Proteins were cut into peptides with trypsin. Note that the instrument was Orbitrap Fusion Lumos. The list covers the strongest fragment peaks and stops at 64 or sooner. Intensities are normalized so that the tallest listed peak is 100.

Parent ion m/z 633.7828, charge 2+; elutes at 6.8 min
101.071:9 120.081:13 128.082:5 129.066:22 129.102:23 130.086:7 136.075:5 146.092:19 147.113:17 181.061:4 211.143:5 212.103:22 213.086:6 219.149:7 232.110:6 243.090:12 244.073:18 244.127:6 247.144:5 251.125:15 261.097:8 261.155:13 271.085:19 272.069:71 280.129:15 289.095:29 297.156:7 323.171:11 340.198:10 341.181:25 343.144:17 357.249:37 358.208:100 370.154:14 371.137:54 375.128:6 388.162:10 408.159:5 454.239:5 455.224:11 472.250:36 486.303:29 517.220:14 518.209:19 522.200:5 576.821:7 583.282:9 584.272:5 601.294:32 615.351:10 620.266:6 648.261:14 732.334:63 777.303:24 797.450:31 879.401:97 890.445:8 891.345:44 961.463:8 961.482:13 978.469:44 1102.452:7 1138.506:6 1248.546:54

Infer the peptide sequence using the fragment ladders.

Converting the precursor at m/z 633.7828 (2+) to neutral mass gives 1265.551 Da.

The y ions, taken from the C-terminus, build up from water plus a proton (19.018):
y1 147.113: +128.095 = K
y2 261.155: +114.042 = N
y3 358.208: +97.053 = P
y4 472.250: +114.042 = N
y5 601.294: +129.044 = E
y6 732.334: +131.040 = M
y7 879.401: +147.067 = F
y8 978.469: +99.068 = V
y9 1138.506: +160.037 = C(+57.02)
Gap between the last y ion and the whole peptide (MH+): 128.05 = Q

Reading from the N-terminal end, the b series starts at a proton (1.007):
b2 289.095: +288.088 = tentatively C(+57.02) + Q, order unknown
b3 388.162: +99.067 = V

Spectrum assigned to QC[Carbamidomethyl]VFMENPNK (calc. 1265.553 Da).

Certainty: very high
Assignments:
| m/z | ion |
|---|---|
| 358.21 | y3 |
| 879.40 | y7 |
| 272.07 | b2-17 |
| 732.33 | y6 |
| 371.14 | b3-17 |
| 891.35 | b7-18 |
| 978.47 | y8 |
| 472.25 | y4 |
| 601.29 | y5 |
| 289.10 | b2 |
| 341.18 | y3-17 |
| 777.30 | b6-18 |
| 129.10 | y1-18 |
| 212.10 | int(NP) |
| 518.21 | b4-17 |
| 271.09 | b2-18 |
| 147.11 | y1 |
| 517.22 | b4-18 |
| 648.26 | b5-18 |
| 370.15 | b3-18 |
| 120.08 | immonium F |
| 261.16 | y2 |
| 455.22 | y4-17 |
| 388.16 | b3 |
| 340.20 | y3-18 |
| 583.28 | y5-18 |
| 101.07 | a1 |
| 1102.45 | b9-18 |
| 219.15 | int(VF-28) |
| 130.09 | y1-17 |
| 1138.51 | y9 |
| 244.13 | y2-17 |
| 408.16 | int(FME) |
| 522.20 | int(FMEN) |
| 247.14 | int(VF) |
| 454.24 | y4-18 |
| 584.27 | y5-17 |